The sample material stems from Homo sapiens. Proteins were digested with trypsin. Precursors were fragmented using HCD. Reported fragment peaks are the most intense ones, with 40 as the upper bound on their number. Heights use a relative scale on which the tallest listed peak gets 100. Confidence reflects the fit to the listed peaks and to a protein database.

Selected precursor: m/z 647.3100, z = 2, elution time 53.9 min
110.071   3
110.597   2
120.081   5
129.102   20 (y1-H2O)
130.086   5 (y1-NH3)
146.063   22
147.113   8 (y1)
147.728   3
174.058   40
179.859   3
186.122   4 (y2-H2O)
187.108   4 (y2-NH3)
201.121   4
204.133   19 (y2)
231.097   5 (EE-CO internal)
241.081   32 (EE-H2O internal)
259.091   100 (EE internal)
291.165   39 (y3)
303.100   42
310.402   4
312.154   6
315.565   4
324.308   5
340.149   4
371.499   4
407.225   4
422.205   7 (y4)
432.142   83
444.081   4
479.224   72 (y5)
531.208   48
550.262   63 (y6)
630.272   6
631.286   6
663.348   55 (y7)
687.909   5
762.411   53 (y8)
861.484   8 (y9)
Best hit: [Carbamyl]-MEEVVIAGMSGK
Match probability: 0.99
Modifications: carbamylation on the N-terminus; Monoisotopic mass: 1292.6105 Da; Mass error: -3.9 ppm; Intensity explained: 62%; From protein: Fatty acid synthase (FASN, P49327); Location: 1-12; Neutral mass: 1292.605 Da